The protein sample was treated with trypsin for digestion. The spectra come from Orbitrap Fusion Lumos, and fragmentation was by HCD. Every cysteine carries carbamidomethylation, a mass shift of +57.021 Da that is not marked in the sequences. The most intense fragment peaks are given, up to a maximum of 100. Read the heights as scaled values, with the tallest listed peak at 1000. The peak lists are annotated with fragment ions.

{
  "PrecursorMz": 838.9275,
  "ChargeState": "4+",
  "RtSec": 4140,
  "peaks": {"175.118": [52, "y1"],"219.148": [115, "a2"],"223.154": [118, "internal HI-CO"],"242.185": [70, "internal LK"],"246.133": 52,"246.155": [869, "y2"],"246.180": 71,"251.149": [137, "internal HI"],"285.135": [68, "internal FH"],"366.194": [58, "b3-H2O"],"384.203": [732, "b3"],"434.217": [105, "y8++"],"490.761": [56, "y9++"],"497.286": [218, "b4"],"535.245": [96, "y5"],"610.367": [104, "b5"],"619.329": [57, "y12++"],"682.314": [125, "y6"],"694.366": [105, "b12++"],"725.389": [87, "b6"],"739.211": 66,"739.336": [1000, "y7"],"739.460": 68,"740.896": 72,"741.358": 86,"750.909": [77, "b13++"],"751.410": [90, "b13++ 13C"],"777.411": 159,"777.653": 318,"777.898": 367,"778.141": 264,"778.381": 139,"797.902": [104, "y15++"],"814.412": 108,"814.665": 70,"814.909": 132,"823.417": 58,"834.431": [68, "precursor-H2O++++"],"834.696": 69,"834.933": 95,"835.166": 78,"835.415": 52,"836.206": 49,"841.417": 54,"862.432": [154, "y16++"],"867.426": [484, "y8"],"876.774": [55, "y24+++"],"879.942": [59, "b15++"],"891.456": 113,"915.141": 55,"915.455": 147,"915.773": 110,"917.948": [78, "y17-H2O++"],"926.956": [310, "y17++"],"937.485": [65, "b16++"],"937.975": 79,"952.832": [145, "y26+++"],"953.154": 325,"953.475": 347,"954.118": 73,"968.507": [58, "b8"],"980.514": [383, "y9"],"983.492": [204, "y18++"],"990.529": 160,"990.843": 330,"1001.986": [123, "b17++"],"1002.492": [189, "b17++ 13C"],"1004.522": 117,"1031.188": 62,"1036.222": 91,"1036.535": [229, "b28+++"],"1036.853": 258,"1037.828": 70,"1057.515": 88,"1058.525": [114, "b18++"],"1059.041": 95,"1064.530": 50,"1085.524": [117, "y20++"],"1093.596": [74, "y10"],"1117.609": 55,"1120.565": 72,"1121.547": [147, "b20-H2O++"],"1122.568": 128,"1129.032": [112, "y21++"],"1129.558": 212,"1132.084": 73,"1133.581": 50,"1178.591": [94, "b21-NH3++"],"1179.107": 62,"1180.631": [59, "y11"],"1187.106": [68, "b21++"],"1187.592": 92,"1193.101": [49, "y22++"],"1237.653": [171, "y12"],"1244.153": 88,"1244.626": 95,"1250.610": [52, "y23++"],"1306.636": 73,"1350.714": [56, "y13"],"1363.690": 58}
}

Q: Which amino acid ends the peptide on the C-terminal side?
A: Residue: arginine (R).

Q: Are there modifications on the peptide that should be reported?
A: No, none to report.

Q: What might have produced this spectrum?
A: VFHILDKDKSGFIEEDELGSILKGFSSDAR
Confidence in the match: 90%
Lower-ranked matches: n/a

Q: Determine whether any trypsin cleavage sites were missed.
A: Count: 3. Location: after K7, K9 and K23.

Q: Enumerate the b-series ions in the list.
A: b3, b4, b5, b6, b8, b12, b13, b15, b16, b17, b18, b21 and b28.

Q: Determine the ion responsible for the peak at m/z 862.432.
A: m/z 862.432 is labelled y16++, which refers to the last 16 residues (EDELGSILKGFSSDAR), charge 2+.